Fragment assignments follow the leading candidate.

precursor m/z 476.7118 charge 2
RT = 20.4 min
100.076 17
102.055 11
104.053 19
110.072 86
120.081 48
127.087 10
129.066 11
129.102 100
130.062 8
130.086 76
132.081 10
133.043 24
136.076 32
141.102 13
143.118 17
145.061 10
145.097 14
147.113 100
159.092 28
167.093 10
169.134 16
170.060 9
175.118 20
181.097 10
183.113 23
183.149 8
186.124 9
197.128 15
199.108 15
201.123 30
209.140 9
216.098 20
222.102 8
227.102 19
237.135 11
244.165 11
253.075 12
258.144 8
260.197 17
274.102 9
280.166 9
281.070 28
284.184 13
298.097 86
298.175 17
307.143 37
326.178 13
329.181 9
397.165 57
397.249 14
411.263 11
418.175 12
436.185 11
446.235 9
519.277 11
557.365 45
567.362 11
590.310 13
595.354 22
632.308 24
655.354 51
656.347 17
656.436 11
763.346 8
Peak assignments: y1 +K (147.113), y2 +C[Carbamidomethyl] (307.143), b2 +QS (216.098), y1-H2O (129.102), y1-NH3 (130.086), immonium C(cam) (133.043)
Likeliest peptide: QSRNC[Carbamidomethyl]C[Carbamidomethyl]K [20%]; or KEC[Carbamidomethyl]VEC[Carbamidomethyl]K [20%]; or RTC[Carbamidomethyl]PMC[Carbamidomethyl]K [15%]; or EVKC[Carbamidomethyl]EC[Carbamidomethyl]K [5%]
Neutral mass: 951.409 Da

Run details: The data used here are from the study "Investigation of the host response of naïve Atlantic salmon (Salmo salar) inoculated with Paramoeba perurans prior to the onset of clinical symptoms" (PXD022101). The sample was sourced from Salmo salar. Sample details: material: blood serum. Peptides were generated by digestion with trypsin. Measured on Q Exactive (HCD).